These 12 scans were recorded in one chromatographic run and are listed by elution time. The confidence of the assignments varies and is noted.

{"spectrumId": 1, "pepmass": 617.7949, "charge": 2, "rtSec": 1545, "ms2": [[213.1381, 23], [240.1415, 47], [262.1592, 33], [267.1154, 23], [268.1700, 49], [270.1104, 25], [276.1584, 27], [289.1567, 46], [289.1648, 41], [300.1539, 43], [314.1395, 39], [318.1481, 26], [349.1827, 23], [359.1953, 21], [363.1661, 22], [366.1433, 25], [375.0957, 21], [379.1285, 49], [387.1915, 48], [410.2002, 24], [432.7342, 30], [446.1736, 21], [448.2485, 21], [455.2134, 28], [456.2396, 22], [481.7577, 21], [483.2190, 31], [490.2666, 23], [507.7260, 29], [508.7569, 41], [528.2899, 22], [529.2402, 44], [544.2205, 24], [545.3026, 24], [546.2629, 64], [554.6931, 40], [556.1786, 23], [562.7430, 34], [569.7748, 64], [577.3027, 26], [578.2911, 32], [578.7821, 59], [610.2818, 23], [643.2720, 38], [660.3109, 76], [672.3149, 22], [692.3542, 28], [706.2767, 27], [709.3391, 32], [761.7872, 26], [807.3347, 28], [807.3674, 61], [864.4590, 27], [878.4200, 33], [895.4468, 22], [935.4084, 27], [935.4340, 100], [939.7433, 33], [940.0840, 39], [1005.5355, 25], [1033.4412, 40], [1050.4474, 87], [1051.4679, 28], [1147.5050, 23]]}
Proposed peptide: ALDGAFNQENR 99%
Ions assigned:
ion	m/z
y2	289.1648
b3	300.1539
b5-H2O	410.2002
y4-NH3	529.2402
y4	546.2629
y5-NH3	643.2720
y5	660.3109
y6	807.3674
y7	878.4200
y8	935.4340
y9-NH3	1033.4412
y9	1050.4474

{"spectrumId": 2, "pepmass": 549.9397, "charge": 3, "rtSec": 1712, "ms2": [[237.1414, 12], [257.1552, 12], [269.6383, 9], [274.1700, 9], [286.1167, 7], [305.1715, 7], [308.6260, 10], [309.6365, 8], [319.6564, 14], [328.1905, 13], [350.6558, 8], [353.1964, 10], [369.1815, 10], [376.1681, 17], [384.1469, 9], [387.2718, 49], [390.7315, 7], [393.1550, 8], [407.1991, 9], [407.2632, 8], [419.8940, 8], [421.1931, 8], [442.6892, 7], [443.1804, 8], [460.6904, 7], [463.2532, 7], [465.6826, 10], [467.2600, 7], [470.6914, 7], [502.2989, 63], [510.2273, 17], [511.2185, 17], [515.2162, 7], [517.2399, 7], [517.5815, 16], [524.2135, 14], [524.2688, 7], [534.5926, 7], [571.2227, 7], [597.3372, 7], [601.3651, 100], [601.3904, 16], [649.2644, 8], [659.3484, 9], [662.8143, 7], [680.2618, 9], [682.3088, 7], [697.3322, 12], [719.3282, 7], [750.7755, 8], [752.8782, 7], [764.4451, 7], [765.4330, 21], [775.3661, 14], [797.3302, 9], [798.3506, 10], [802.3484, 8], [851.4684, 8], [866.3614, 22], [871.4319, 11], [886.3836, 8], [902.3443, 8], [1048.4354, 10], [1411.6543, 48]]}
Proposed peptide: VHSKDDDSYVDIVR 99%
Ions assigned:
ion	m/z
y3	387.2718
b8++	442.6892
y4	502.2989
b9-H2O++	515.2162
b9++	524.2135
y5	601.3651
y11++	662.8143
b6	682.3088
y12-H2O++	697.3322
y6	764.4451
b7	797.3302
y7	851.4684
b8-H2O	866.3614
y12	1411.6543

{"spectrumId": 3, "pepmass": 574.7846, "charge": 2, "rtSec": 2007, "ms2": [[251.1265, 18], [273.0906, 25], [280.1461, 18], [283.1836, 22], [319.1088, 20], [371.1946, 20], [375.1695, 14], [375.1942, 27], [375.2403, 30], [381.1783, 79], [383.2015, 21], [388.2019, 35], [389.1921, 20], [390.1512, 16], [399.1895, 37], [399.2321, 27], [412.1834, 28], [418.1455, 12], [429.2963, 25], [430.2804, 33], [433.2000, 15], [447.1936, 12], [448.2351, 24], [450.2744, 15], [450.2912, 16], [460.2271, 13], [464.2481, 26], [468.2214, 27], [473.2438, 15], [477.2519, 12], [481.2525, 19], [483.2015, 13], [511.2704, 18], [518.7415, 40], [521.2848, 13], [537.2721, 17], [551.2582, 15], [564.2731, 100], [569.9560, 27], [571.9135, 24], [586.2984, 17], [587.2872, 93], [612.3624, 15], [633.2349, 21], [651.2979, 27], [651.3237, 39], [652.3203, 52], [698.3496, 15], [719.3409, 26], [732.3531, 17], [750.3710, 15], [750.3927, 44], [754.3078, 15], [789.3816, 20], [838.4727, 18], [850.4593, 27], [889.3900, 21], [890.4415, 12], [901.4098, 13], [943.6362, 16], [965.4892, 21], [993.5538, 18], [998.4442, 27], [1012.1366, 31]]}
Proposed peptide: [-17.0265]-QSISVSSAQMK 90%
Ions assigned:
ion	m/z
a4	371.1946
b4-H2O	381.1783
y3-H2O	388.2019
y3-NH3	389.1921
b4	399.1895
y4-NH3	460.2271
y4	477.2519
y5	564.2731
y6	651.3237
y7	750.3710

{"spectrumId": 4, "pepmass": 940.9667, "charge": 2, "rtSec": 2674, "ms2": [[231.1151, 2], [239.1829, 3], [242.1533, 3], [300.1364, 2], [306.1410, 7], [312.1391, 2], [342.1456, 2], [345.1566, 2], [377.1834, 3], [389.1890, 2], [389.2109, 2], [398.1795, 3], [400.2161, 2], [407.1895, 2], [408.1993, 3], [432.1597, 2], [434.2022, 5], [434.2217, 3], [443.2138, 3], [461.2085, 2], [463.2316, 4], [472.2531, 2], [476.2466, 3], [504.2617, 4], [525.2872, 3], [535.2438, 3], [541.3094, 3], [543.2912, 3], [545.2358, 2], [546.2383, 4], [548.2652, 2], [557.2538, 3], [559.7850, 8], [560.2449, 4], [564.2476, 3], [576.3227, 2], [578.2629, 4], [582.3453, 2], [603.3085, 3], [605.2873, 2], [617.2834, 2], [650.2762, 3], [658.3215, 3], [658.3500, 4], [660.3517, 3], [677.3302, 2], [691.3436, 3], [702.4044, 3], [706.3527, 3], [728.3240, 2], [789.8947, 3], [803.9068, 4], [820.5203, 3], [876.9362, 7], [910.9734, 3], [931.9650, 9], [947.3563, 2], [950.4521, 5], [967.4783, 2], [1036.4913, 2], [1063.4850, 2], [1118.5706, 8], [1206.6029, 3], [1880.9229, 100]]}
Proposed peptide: GAFTGEISPAMIKDC[+57.0215]GVK 90%
Ions assigned:
ion	m/z
PAM internal	300.1364
b4	377.1834
b5	434.2022
y4	463.2316
b6-H2O	545.2358
y10++	559.7850
y5-H2O	560.2449
y5	578.2629
y11++	603.3085
b7-H2O	658.3215
y6	706.3527
y16++	876.9362
precursor-H2O++	931.9650
y10	1118.5706
precursor	1880.9229

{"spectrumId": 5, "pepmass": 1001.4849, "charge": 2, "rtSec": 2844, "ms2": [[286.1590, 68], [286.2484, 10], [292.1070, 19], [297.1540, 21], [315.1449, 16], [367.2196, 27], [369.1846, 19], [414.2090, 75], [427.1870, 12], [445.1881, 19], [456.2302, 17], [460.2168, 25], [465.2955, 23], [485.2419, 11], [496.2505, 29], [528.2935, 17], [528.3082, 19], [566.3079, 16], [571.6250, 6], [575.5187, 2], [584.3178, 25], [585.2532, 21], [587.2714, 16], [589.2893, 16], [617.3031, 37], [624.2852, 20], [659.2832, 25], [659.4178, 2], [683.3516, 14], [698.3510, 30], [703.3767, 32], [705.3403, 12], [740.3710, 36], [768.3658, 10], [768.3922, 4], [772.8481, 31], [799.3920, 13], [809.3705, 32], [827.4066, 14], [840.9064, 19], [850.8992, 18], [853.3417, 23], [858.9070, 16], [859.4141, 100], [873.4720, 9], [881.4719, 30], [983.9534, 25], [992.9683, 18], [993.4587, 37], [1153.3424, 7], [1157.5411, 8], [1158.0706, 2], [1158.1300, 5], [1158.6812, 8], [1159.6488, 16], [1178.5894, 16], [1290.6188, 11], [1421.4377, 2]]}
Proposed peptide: VWQLGSSSPNFTLEGHDK 90%
Ions assigned:
ion	m/z
b2	286.1590
b3	414.2090
PNFT internal	460.2168
b5-H2O	566.3079
b5	584.3178
y5	585.2532
y6	698.3510
b7-H2O	740.3710
y7	799.3920
b8-H2O	827.4066
y16++	858.9070
precursor-NH3++	992.9683
y10	1157.5411

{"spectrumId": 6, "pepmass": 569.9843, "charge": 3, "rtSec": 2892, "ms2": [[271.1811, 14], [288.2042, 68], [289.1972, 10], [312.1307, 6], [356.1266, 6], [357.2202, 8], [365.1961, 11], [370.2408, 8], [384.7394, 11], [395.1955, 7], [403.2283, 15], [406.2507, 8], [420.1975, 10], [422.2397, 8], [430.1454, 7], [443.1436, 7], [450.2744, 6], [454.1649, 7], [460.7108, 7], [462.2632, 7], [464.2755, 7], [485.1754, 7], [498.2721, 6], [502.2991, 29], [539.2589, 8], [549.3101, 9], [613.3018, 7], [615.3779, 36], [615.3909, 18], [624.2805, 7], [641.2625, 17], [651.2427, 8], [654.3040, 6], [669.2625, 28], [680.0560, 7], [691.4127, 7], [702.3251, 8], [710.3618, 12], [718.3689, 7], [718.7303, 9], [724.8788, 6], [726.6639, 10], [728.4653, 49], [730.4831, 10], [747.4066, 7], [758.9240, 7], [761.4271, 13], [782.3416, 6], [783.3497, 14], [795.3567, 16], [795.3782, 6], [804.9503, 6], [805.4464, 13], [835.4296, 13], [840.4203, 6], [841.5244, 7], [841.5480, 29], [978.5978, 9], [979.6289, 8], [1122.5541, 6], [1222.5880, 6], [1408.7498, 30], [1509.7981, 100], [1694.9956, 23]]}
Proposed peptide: VVTGGSDNHLILVDLR 99%
Ions assigned:
ion	m/z
y2-NH3	271.1811
y2	288.2042
b4	357.2202
y3	403.2283
SDNH internal	454.1649
y4	502.2991
y5	615.3779
y6	728.4653
y15++	804.9503
y7	841.5480
y8	978.5978
y13	1408.7498
y14	1509.7981

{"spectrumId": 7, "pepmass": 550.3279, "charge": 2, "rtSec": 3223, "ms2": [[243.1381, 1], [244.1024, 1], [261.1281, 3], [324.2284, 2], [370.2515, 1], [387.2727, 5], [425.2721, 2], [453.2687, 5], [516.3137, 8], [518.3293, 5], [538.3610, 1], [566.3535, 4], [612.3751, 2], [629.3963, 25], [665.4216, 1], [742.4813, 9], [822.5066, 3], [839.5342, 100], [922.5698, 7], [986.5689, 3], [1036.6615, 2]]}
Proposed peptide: IM[+15.9949]PLIIEVR 98%
Ions assigned:
ion	m/z
b2	261.1281
PLI internal	324.2284
y4	516.3137
precursor-CH4SO++	518.3293
PLIIE internal	566.3535
y5-NH3	612.3751
y5	629.3963
PLIIEV internal	665.4216
y6	742.4813
y7-NH3	822.5066
y7	839.5342
y8-CH4SO	922.5698
y8	986.5689

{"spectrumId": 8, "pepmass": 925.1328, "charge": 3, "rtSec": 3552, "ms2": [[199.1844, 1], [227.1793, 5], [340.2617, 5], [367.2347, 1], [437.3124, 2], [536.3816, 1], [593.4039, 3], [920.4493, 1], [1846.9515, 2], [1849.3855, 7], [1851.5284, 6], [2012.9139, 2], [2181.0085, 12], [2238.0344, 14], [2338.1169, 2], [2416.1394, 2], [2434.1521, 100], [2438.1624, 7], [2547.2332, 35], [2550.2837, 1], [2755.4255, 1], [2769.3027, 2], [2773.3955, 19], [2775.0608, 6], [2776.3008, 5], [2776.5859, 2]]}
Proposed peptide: LILPVGPAGGNQMLEQYDKLEDGSTK 60%
Ions assigned:
ion	m/z
a2	199.1844
b2	227.1793
b3	340.2617
LPVG internal	367.2347
b4	437.3124
b5	536.3816
b6	593.4039
y18	2012.9139
y20	2181.0085
y21	2238.0344
y23-H2O	2416.1394
y23	2434.1521
y24	2547.2332
precursor	2773.3955

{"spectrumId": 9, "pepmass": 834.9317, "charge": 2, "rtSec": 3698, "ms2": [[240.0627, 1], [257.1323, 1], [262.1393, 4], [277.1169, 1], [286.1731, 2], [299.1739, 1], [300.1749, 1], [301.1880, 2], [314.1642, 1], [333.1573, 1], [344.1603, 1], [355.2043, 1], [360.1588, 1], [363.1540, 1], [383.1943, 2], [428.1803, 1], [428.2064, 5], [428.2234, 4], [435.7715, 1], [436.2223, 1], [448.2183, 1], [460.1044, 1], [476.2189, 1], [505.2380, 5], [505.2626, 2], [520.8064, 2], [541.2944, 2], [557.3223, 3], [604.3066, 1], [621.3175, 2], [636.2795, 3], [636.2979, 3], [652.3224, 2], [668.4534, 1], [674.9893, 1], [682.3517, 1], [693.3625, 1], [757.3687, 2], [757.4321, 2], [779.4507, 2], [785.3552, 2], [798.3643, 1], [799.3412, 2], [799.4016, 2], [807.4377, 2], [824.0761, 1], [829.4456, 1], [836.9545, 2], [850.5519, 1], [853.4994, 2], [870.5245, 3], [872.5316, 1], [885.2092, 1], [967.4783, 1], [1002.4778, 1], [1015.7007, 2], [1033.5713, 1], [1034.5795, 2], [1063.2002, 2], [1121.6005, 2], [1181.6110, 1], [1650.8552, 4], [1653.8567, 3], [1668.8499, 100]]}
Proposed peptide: RPFGVSLLYMGWDK 90%
Ions assigned:
ion	m/z
y2	262.1393
y3	448.2183
y4	505.2380
b5	557.3223
y5	636.2795
b7	757.4321
y6	799.3412
b8-NH3	853.4994
b8	870.5245
b9	1033.5713
precursor	1668.8499

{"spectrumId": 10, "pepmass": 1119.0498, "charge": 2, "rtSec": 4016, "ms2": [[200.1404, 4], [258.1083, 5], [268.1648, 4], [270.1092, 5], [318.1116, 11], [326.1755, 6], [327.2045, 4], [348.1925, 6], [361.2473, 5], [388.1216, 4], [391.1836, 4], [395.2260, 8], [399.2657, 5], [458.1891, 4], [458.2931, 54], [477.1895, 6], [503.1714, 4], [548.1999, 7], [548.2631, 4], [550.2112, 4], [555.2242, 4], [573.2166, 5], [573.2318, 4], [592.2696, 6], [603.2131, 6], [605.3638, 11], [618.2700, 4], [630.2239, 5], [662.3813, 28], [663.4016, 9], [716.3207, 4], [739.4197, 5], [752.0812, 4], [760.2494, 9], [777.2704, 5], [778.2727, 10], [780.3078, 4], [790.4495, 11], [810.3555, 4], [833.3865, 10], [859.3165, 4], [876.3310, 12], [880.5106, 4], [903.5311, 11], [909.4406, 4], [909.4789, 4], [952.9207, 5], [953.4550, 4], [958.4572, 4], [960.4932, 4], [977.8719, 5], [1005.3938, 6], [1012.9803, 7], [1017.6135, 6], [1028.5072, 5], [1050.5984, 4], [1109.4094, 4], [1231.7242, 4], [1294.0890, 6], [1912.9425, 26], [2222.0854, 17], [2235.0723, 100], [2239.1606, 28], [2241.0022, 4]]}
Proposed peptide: MDATENDVEDLTIQGFPTIK 90%
Ions assigned:
ion	m/z
b3	318.1116
y3	361.2473
ENDV internal	458.1891
y4	458.2931
b5	548.1999
y5	605.3638
y6	662.3813
b7-NH3	760.2494
b7	777.2704
y7	790.4495
b8-NH3	859.3165
b8	876.3310
y8	903.5311
y17++	960.4932
b9	1005.3938

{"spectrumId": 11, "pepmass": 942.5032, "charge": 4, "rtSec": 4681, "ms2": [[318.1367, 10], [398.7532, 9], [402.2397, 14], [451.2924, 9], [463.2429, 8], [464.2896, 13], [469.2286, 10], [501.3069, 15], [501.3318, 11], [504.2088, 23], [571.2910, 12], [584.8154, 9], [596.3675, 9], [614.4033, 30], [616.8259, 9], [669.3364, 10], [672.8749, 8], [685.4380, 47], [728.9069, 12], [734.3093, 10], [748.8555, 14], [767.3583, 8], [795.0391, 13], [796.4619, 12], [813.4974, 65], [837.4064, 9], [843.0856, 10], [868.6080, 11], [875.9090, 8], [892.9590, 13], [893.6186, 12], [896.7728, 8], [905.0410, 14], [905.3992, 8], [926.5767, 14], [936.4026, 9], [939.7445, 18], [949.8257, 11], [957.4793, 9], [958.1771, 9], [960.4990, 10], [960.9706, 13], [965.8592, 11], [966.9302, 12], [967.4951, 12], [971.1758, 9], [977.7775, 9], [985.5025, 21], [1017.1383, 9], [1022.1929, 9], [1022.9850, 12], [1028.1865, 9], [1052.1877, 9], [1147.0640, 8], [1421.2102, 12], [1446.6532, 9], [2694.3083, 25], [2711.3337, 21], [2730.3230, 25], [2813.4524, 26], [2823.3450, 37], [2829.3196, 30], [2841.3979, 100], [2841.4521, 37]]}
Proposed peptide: KSQIQEYIDYNGGPGVQHIALNTSNIIQAIVNLR 60%
Ions assigned:
ion	m/z
y3	402.2397
y4	501.3069
y5	614.4033
y6	685.4380
b13++	748.8555
y7-NH3	796.4619
y7	813.4974
b23+++	843.0856
y8	926.5767
b27+++	985.5025
b28+++	1028.1865
b26++	1421.2102
b25-NH3	2711.3337
b26	2841.3979

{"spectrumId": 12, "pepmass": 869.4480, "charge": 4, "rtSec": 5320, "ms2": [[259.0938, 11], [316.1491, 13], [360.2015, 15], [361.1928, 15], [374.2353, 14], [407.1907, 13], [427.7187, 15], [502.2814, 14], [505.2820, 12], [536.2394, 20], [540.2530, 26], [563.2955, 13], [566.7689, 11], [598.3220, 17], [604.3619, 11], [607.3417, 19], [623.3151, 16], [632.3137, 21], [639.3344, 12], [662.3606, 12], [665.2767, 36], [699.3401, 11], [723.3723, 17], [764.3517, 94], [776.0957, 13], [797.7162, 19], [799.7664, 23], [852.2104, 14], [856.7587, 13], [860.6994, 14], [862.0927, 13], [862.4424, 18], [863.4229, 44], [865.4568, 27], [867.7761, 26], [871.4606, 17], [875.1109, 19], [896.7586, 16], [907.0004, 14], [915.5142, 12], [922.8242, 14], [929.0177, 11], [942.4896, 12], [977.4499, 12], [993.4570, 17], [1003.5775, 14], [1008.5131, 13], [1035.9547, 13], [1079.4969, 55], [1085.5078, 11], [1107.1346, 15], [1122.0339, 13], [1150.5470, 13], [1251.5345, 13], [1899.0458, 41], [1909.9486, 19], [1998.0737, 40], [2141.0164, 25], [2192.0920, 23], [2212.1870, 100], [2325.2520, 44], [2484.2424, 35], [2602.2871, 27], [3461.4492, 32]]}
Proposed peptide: GGLTPDHVLLLPIGHYQSVVDLASEVVEEMEK 90%
Ions assigned:
ion	m/z
EE internal	259.0938
SEV internal	316.1491
y3	407.1907
b10++	502.2814
y4	536.2394
y9++	540.2530
y10-H2O++	566.7689
b12++	607.3417
y11-H2O++	623.3151
y11++	632.3137
y5	665.2767
y6	764.3517
y23+++	862.4424
y7	863.4229
b25+++	871.4606
y9	1079.4969
y10	1150.5470
b18	1899.0458
b19	1998.0737
b21	2212.1870
b22	2325.2520

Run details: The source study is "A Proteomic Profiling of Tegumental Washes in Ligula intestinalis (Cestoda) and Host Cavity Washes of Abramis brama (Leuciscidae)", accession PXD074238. Sample conditions: extract: PBS wash with protease inhibitors. Digestion was done with trypsin. Tandem mass spectra were obtained on timsTOF Pro.